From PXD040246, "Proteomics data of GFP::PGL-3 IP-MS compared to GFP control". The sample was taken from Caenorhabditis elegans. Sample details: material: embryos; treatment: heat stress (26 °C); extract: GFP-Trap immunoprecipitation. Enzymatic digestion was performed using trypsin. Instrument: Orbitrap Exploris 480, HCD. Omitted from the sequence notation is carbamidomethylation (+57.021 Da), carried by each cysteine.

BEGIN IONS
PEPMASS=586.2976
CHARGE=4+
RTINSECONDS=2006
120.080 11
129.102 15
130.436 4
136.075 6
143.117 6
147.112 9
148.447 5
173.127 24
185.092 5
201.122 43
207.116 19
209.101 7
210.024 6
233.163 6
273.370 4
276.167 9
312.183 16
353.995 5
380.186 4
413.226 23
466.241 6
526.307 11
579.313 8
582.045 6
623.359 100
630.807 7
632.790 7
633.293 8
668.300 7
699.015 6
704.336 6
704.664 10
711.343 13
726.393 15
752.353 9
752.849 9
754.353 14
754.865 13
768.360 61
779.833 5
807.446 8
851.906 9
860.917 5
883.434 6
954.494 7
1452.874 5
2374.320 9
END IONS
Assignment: SIAHGLFLDQSHDNPSPIHTR (confident)
Mods: none; Monoisotopic mass: 2341.1563 Da; Mass error: +2.1 ppm; Explained intensity: 71%; Neutral mass: 2341.161 Da; Stretches of unproven order: S1-I2, A3-G5, S11-D13, P15-S16, T20-R21
What each peak is: 120.080 (Imm-F), 173.127 (a2), 185.092 (int PS), 201.122 (b2), 207.116 (y3²⁺), 209.101 (int AH), 276.167 (y2), 312.183 (y5²⁺), 413.226 (y3), 466.241 (b5), 526.307 (y4), 579.313 (b6), 582.045 (prec-NH3⁴⁺), 623.359 (y5), 630.807 (y11²⁺), 711.343 (b13²⁺), 726.393 (b7), 752.353 (y13²⁺), 752.849 (y13²⁺ 13C), 768.360 (b14²⁺), 807.446 (y7), 851.906 (b16-NH3²⁺), 954.494 (b9)